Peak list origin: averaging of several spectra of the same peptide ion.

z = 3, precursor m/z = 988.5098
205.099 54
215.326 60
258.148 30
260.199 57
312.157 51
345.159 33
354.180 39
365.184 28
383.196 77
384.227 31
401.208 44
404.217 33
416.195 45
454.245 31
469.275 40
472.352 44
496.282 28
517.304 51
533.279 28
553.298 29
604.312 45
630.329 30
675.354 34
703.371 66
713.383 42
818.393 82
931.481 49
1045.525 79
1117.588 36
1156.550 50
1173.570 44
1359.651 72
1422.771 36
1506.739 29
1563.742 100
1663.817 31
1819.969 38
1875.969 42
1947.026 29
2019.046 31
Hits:
- EVTALGAAYLAGLAVGFWQNLDE[Carbamidomethyl]LQEK, good
- EVTALGAAYLAGLAVGFWQNLD[Carbamidomethyl]ELQEK, speculative
Formula: C135H207N33O42; Matched intensity: 58%; Backbone bonds with an ion: 13 of 26; Protein's organism: Escherichia coli
Peak annotations for the leading candidate: {"y3": 404.217, "y4": 517.304, "y5": 703.371, "y6": 818.393, "y7": 931.481, "y8": 1045.525, "y9": 1173.570, "y10": 1359.651, "y11": 1506.739, "y12": 1563.742, "b4": 401.208, "b8": 713.383, "b12": 1117.588, "y2-H2O": 258.148, "y9-NH3": 1156.550, "b3-H2O": 312.157, "b4-H2O": 383.196, "b5-H2O": 496.282, "b6-H2O": 553.298, "internal-GF": 205.099}

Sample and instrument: Species sampled: Escherichia coli. Ion dissociation was performed by HCD.